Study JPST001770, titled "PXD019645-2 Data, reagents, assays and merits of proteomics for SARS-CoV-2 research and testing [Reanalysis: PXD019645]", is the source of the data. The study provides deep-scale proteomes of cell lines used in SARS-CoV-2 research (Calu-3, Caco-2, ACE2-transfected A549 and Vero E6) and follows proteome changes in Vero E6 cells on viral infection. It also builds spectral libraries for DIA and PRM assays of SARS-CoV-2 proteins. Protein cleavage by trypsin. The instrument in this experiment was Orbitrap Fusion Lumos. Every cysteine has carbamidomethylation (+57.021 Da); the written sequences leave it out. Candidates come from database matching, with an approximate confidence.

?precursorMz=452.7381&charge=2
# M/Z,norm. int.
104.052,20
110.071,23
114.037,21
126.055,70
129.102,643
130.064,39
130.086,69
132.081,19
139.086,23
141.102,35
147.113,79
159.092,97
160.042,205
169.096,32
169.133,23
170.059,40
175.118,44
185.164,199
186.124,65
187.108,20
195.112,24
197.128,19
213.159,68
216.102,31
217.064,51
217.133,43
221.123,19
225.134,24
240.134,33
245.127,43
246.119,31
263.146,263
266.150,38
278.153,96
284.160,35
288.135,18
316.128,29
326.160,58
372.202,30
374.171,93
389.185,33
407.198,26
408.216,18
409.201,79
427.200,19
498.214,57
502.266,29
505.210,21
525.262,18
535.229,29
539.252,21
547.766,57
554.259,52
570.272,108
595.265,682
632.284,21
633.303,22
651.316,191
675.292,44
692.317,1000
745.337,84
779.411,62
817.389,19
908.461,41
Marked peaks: 175.118 y1 +R | 498.214 y3 +CY | 595.265 y4 +P | 692.317 y5 +P | 213.159 b2 +VL | 675.292 y5-17 | 185.164 a2
Match: VLPPCYR
Estimated probability: 90%
Other possibilities: -
Modifications: only the fixed ones; Monoisotopic mass: 903.4637 Da; Precursor mass error: -2.2 ppm; Matched intensity: 38%; Backbone bonds with an ion: 4 of 6; Neutral mass: 903.462 Da; Stretches of unproven order: V1-L2, C5-Y6